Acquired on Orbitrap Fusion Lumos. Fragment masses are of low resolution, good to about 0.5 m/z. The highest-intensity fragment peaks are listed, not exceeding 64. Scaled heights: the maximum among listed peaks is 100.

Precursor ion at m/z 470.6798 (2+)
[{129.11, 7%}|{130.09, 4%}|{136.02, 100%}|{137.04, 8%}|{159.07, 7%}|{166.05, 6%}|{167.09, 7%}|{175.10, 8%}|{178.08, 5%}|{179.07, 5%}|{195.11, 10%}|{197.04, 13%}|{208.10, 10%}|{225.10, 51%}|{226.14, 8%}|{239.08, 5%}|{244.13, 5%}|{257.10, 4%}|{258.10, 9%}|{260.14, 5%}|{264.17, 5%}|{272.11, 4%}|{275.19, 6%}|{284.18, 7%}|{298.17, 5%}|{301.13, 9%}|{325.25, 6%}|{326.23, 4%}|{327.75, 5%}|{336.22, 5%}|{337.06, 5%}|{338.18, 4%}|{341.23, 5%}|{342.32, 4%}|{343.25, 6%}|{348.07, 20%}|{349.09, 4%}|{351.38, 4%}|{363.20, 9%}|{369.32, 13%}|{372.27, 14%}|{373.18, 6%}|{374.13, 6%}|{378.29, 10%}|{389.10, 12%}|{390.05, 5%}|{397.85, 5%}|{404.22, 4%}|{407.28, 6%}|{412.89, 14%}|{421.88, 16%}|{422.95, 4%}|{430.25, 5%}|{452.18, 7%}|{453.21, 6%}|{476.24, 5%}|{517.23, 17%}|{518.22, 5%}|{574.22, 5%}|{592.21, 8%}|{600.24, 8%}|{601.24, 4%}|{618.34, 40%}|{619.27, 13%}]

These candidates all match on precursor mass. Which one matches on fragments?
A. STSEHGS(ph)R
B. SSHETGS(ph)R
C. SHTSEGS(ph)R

Candidate C: SHTSEGS(ph)R. Series b and y, matched ions: 3 for A, 3 for B and 7 for C.

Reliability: 85%
Close rivals: SHTS(ph)EGSR - 10%
Identified fragments (first sequence):
| m/z | ion |
|---|---|
| 175.10 | y1 |
| 197.04 | a2 |
| 225.10 | b2 |
| 244.13 | y2-H3PO4 |
| 298.17 | a3 |
| 301.13 | y3-H3PO4 |
| 378.29 | y7-H3PO4++ |
| 421.88 | p-H3PO4++ |
| 430.25 | y4-H3PO4 |
| 517.23 | y5-H3PO4 |
| 518.22 | y5-H3PO4 M+1 |
| 618.34 | y6-H3PO4 |
| 619.27 | y6-H3PO4 M+1 |